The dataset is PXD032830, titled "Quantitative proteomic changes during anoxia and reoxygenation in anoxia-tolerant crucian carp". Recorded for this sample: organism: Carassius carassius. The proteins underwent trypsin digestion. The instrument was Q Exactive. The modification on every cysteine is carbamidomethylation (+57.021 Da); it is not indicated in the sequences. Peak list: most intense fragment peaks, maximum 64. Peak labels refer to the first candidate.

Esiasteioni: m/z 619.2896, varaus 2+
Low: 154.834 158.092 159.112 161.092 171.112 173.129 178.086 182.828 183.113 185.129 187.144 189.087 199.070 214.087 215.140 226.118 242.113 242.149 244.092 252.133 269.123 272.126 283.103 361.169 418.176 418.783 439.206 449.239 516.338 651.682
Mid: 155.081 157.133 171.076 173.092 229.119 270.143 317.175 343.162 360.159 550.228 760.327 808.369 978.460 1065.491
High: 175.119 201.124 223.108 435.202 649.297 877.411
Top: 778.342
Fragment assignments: 155.081 is b2-H2O | 158.092 is y1-NH3 | 161.092 is internal TS-CO | 171.076 is internal TS-H2O | 173.092 is b2 | 173.129 is internal TV-CO | 175.119 is y1 | 183.113 is internal TV-H2O | 189.087 is internal TS | 201.124 is internal TV | 229.119 is internal VE | 242.113 is b3-H2O | 343.162 is b4-H2O | 361.169 is b4 | 418.176 is y3-NH3 | 435.202 is y3 | 439.206 is y7^2 | 550.228 is y4 | 649.297 is y5 | 760.327 is y6-H2O | 778.342 is y6 | 877.411 is y7 | 978.460 is y8 | 1065.491 is y9
Call: ATSTVEVDMER
Chance of being right: 0.99
Not ruled out: none found
Modified residues: none
Formula: C49H84N14O21S
Precursor mass error: -0.8 ppm
Matched intensity: 77%
Observed mass: 1236.565 Da
Residues whose order the peaks leave open: A1-T2, M9-E10